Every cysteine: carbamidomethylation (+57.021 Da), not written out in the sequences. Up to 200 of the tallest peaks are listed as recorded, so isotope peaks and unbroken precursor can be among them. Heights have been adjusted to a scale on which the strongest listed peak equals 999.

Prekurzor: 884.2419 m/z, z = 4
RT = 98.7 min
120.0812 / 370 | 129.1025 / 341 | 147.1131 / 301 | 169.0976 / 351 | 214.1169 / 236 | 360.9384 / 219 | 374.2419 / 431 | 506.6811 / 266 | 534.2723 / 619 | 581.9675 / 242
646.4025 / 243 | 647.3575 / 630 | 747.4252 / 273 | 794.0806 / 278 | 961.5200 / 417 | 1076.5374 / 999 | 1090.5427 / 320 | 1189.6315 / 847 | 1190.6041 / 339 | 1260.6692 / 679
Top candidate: APSTWLTAYVVKVFSLAVNLIAIDSQVLCGAVK
Confidence: highly likely
PTMs: only the fixed ones | Elemental formula: C164H265N39O45S | Intensity explained: 71% | Protein: Complement C3 (C3, P01024) | Location: 1073-1105 | Neutral mass: 3532.938 Da | Order taken from the database: A1-P2, S3-V11, K12-I21, A22-I23, S25-V27, G30-V32
Ion assignments: y10 at 1076.5374 | b11 at 1189.6315 | y12 at 1260.6692 | y6 at 647.3575 | y5 at 534.2723 | y4 at 374.2419 | y9 at 961.5200 | Imm-F at 120.0812 | b2 at 169.0976 | y1-H2O at 129.1025 | y1 at 147.1131

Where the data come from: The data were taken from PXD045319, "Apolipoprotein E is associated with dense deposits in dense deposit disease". Species: Homo sapiens. Sample details: material: laser-microdissected glomeruli (FFPE kidney biopsy). The digesting enzyme was trypsin.